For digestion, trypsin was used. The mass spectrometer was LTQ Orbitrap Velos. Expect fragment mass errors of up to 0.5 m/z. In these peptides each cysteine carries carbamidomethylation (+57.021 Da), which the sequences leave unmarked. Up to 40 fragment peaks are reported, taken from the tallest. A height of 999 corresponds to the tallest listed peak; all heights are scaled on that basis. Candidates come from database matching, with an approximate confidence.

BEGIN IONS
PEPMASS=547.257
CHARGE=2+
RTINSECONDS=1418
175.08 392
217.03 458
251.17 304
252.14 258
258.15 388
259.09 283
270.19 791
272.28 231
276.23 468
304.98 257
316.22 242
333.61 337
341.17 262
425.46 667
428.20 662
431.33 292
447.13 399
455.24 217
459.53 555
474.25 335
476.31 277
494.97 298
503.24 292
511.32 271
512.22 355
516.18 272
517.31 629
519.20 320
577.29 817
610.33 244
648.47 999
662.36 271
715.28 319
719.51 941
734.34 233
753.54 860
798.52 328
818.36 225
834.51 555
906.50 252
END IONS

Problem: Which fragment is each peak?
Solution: 276.23 -> y2; 476.31 -> y4; 577.29 -> y5; 648.47 -> y6; 719.51 -> y7; 834.51 -> y8; 517.31 -> b6; 818.36 -> b9; 494.97 -> y10-18^2

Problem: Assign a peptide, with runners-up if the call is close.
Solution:
* SATDAATEAEK (0.99)

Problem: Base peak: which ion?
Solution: m/z 648.47 is y6: the last 6 residues (ATEAEK), charge 1+.